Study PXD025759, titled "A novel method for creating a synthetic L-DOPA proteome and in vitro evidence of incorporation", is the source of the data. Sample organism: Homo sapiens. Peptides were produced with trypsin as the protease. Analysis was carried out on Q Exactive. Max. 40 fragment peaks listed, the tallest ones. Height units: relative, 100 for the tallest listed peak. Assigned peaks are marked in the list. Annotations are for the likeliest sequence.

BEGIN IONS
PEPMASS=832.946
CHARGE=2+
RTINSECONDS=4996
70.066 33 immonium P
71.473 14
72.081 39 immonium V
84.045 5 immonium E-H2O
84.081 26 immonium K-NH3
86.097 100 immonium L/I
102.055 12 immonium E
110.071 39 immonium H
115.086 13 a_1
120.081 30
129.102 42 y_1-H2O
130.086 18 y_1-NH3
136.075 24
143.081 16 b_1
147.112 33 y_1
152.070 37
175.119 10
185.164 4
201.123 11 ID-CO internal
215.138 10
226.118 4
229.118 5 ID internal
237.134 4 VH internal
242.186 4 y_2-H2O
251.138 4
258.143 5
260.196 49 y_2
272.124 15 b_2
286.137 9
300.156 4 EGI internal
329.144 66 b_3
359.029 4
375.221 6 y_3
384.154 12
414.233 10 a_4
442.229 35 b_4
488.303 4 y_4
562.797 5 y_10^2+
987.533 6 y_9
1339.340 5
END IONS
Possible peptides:
- [Carbamyl]-VEGIVHPTTAEIDLK [90%]
Elemental formula: C73H121N19O25; Calculated monoisotopic mass: 1663.8781 Da; Bond coverage: 10 of 14; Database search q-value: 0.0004